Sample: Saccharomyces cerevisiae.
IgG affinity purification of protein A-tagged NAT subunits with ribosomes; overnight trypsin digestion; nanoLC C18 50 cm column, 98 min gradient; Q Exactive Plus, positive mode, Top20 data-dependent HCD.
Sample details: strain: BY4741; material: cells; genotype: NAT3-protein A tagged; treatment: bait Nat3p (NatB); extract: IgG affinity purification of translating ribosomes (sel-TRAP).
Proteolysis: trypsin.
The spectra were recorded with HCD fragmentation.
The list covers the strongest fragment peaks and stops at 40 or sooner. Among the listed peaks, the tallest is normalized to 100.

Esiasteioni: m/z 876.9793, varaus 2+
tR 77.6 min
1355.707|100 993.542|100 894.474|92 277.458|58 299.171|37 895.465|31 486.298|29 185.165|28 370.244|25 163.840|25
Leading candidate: LANVTNFVFNFPTLR - 90%
Modifications: none | Chemical formula: C83H125N21O21 | Error: +4.7 ppm | Share of listed intensity explained: 68% | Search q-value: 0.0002 | Source protein: Protein FMP27, mitochondrial (FMP27, Q06179) | Position in protein: 2547-2561 | Taxon: Saccharomyces cerevisiae | Observed mass: 1751.944 Da
Interpreted peaks: 299.171 [b3]; 486.298 [y4]; 894.474 [y7]; 993.542 [y8]; 1355.707 [y11]